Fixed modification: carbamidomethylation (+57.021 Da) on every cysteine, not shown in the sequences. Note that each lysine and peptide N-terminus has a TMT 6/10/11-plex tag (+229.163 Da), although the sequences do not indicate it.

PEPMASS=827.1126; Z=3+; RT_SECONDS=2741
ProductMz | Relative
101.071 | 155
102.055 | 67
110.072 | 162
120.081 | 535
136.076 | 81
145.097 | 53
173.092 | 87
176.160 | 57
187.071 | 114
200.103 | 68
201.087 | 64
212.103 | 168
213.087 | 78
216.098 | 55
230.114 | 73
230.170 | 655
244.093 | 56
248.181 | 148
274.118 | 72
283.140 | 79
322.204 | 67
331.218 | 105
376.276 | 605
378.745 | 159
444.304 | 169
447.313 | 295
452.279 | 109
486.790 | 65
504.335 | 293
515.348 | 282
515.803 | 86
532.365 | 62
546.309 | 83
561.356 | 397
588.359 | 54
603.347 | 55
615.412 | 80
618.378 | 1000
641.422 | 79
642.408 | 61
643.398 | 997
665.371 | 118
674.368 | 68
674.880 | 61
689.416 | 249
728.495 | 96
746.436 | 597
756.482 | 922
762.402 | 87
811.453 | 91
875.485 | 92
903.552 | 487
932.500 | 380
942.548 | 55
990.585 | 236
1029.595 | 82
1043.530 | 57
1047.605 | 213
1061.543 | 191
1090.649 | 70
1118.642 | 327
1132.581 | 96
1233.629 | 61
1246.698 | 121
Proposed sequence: TLAQLFSGAQTAEGEGAGGGAK
Confidence: very strong
Other contenders: none found
Chemical formula: C101[13C]8H177N27[15N]2O36 | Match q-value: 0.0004 | Source protein: Myosin-2 (MYH2, Q9UKX2) | Protein positions: 619-640 | Taxon: Homo sapiens | Observed mass: 2478.316 Da | Order not fixed by the main ion series: A3-Q4
Fragment annotation:
ion	m/z
immonium Q	101.071
immonium E	102.055
immonium F	120.081
internal TA-28	145.097
internal TA	173.092
internal EG	187.071
internal AQ	200.103
internal AE	201.087
internal QT-18	212.103
internal SGA	216.098
internal QT	230.114
cleaved tag	230.170
internal GEG	244.093
b1	331.218
y1	376.276
b2	444.304
y2	447.313
y3	504.335
y4	561.356
y5	618.378
b4	643.398
y6	689.416
y7	746.436
b5	756.482
y8	875.485
b6	903.552
y9	932.500
b7	990.585
b8-18	1029.595
y10-18	1043.530
b8	1047.605
y10	1061.543
a9	1090.649
b9	1118.642
y11	1132.581
y12	1233.629
b10	1246.698

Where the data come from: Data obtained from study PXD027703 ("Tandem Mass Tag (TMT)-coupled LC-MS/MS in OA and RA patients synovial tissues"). Taxon: Homo sapiens. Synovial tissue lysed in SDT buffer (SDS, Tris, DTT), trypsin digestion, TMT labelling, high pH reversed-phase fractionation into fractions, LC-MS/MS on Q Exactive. Sample details: run type: fraction series; material: synovial tissue; mixed groups: rheumatoid arthritis pools and osteoarthritis pools; extract: high pH reversed-phase peptide fraction. Proteolytic enzyme: trypsin. MS instrument: Q Exactive | fragmentation: HCD.